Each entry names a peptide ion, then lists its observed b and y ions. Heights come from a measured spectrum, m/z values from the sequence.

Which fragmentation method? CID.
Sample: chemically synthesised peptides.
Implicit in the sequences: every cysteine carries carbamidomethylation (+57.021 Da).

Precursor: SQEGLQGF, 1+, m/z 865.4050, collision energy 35
[345.1405, 3] b3|[351.1663, 13] y3|
[402.1619, 3] b4|[464.2504, 4] y4|
[515.2460, 38] b5|[521.2719, 11] y5|
[643.3046, 100] b6|[650.3144, 50] y6|
[700.3260, 37] b7|[778.3730, 3] y7

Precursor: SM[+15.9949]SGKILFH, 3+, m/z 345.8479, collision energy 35
[156.0768, 18] y1|[208.6183, 3] y3++|
[235.0747, 11] b2|[254.1152, 5] b5++|
[265.1603, 21] y4++|[303.1452, 15] y2|
[310.6573, 5] b6++|[322.1067, 3] b3|
[329.2078, 4] y5++|[357.7185, 9] y6++|
[367.1993, 3] b7++|[379.1282, 3] b4|
[401.2345, 100] y7++|[416.2292, 31] y3|
[440.7335, 7] b8++|[474.7522, 23] y8++|
[507.2232, 9] b5|[529.3133, 9] y4|
[620.3073, 2] b6

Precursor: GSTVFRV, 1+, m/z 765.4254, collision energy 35
[345.1768, 11] b4|[421.2558, 6] y3|
[492.2453, 6] b5|[520.3242, 6] y4|
[621.3719, 6] y5|[648.3464, 100] b6

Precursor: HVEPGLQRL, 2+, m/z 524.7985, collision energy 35
[237.1346, 45] b2|[288.2030, 1] y2|
[342.2136, 5] y6++|[366.1772, 17] b3|
[416.2616, 2] y3|[459.2512, 8] b8++|
[586.3671, 2] y5|[633.3355, 2] b6|
[683.4199, 90] y6|[761.3940, 1] b7|
[812.4625, 100] y7|[911.5309, 18] y8

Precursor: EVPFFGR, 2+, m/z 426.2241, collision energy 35
[175.1190, 2] y1|[229.1183, 13] b2|
[232.1404, 11] y2|[312.1686, 100] y5++|
[379.2088, 6] y3|[526.2772, 2] y4|
[623.3300, 39] y5

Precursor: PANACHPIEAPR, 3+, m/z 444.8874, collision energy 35
[169.0972, 8] b2|[272.1717, 1] y2|
[283.1401, 4] b3|[326.1370, 8] b6++|
[341.6978, 60] y6++|[343.2088, 8] y3|
[354.1772, 2] b4|[374.6634, 1] b7++|
[410.2272, 4] y7++|[431.2054, 5] b8++|
[472.2514, 24] y4|[490.2426, 8] y8++|
[495.7267, 3] b9++|[514.2078, 3] b5|
[525.7611, 9] y9++|[531.2453, 2] b10++|
[582.7826, 100] y10++|[585.3355, 7] y5|
[618.3011, 37] y11++|[651.2668, 27] b6|
[682.3882, 22] y6|[819.4471, 2] y7

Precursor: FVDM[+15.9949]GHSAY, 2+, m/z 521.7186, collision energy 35
[182.0812, 11] y1|[247.1441, 24] b2|
[253.1183, 4] y2|[340.1503, 2] y3|
[362.1711, 6] b3|[395.6631, 1] b7++|
[398.6501, 7] y7++|[431.1816, 20] b8++|
[448.1844, 4] y8++|[477.2092, 2] y4|
[509.2065, 3] b4|[534.2307, 4] y5|
[681.2661, 10] y6|[703.2868, 6] b6|
[790.3188, 6] b7|[796.2930, 100] y7|
[861.3560, 19] b8|[895.3615, 4] y8

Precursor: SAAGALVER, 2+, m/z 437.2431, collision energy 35
[159.0764, 29] b2|[175.1190, 4] y1|
[230.1135, 15] b3|[258.6606, 1] y4++|
[287.1350, 7] b4|[304.1616, 20] y2|
[358.1721, 75] b5|[393.7271, 3] y8++|
[403.2299, 45] y3|[471.2562, 27] b6|
[516.3140, 60] y4|[570.3246, 13] b7|
[587.3511, 17] y5|[644.3726, 57] y6|
[699.3672, 6] b8|[715.4097, 100] y7

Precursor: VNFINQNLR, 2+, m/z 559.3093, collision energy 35
[175.1190, 12] y1|[214.1186, 28] b2|
[288.2030, 9] y2|[322.6774, 1] y5++|
[361.1870, 42] b3|[379.2194, 1] y6++|
[402.2459, 18] y3|[452.7536, 31] y7++|
[474.2711, 19] b4|[509.7751, 25] y8++|
[530.3045, 29] y4|[588.3140, 5] b5|
[644.3475, 100] y5|[716.3726, 4] b6|
[757.4315, 48] y6|[830.4155, 2] b7|
[904.4999, 64] y7|[943.4996, 5] b8|
[1018.5428, 1] y8